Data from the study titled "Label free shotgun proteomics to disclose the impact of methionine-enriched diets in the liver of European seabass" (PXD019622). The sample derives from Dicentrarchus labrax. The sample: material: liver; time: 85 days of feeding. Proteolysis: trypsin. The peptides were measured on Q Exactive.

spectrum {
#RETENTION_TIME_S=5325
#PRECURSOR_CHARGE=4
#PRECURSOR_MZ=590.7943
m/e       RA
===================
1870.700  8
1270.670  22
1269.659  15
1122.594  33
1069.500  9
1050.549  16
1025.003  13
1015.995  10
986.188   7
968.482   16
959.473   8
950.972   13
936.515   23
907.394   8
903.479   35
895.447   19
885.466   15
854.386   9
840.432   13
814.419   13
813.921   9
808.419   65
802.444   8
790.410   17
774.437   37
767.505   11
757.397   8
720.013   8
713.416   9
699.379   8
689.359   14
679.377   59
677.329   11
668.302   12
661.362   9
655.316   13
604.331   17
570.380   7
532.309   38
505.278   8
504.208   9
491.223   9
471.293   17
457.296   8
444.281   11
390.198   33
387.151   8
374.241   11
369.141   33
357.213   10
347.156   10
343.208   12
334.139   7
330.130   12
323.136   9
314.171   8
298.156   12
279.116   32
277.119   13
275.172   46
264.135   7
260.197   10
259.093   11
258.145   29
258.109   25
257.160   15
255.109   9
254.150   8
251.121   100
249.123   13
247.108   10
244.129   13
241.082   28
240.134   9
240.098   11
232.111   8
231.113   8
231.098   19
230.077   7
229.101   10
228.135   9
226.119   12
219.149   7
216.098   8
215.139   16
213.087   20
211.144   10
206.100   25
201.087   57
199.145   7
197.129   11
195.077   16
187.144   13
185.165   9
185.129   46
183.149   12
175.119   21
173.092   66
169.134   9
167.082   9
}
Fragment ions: y2 at 260.197, y3 at 374.241, y5 at 532.309, y6 at 679.377, y7 at 808.419, y8 at 936.515, y9 at 1122.594, y10 at 1269.659, y11(2+) at 699.379, y13(2+) at 813.921, y14(2+) at 895.447, y15(2+) at 959.473, b2 at 185.129, b3 at 314.171, y3-NH3 at 357.213, y5-NH3(2+) at 258.145, y6-H2O at 661.362, y7-H2O at 790.410, y15-NH3(2+) at 950.972, internal AEE at 330.130, internal EFG at 334.139, internal EEQ-H2O at 369.141, internal EEQ at 387.151, y13(2+) M+1 at 814.419, y10 M+1 at 1270.670
Peptide matches:
#1 IAEEQYNDKFWKEFGTNIK - 99%
Chemical formula: C109H158N26O33
Monoisotopic mass: 2359.1485 Da
Error: -0.2 ppm
Intensity explained: 31%
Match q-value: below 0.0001
Observed mass: 2359.148 Da
Stretches of unproven order: I1-A2, N7-D8, G15-T16, I18-K19